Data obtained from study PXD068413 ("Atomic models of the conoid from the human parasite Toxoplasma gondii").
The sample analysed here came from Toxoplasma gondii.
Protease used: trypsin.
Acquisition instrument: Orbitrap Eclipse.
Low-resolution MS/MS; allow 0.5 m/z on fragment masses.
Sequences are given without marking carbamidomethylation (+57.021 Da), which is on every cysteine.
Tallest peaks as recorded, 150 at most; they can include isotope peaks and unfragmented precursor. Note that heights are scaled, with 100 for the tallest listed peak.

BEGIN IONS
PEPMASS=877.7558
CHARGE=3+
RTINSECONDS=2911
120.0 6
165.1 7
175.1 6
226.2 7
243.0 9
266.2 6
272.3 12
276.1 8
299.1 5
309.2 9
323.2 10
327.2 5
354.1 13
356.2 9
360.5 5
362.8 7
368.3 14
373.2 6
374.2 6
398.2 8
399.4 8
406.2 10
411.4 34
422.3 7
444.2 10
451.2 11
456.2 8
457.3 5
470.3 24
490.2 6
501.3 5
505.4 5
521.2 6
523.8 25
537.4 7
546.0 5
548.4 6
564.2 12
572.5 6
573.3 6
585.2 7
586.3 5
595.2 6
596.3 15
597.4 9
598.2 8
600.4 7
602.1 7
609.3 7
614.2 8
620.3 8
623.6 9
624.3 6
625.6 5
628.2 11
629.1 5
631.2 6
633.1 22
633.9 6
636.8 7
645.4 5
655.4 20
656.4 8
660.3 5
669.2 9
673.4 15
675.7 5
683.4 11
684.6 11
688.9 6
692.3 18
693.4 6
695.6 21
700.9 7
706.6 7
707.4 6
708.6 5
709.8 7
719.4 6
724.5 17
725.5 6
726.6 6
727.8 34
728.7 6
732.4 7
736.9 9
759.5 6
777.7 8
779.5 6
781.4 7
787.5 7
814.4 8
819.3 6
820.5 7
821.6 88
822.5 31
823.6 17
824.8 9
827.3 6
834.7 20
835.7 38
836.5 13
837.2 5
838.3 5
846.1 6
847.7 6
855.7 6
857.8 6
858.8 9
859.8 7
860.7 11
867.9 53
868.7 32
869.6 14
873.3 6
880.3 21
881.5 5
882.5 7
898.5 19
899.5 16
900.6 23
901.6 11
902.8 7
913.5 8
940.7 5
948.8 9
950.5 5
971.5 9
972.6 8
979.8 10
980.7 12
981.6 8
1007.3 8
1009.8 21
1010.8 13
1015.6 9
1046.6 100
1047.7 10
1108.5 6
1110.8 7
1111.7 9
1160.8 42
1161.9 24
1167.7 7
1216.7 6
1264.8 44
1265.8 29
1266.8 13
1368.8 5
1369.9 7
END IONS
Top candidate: M[+15.9949]QPQTAPGAPPAGM[+15.9949]PGTGMPPQQVPR
Estimated probability: 0.99
Modified residues: oxidation on M1 and oxidation on M14 | Formula: C111H179N33O35S3 | Monoisotopic mass: 2630.2403 Da | Error: +2.0 ppm | Share of listed intensity explained: 26% | Species: Toxoplasma gondii | Residues the ladder does not order: M1-Q2, P7-A9, P10-M14, G16-T17, G18-M19, P21-V24, P25-R26
Explained peaks:
272.3  y2
724.5  y6
821.6  y7
411.4  y7++
1009.8  y9
1167.7  y11
1264.8  y12
633.1  y12++
867.9  y17++
1015.6  y21++
276.1  b2
373.2  b3
501.3  b4
673.4  b6
898.5  b9
356.2  b3-NH3
655.4  b6-H2O
725.5  y6 isotope
822.5  y7 isotope
1010.8  y9 isotope
1265.8  y12 isotope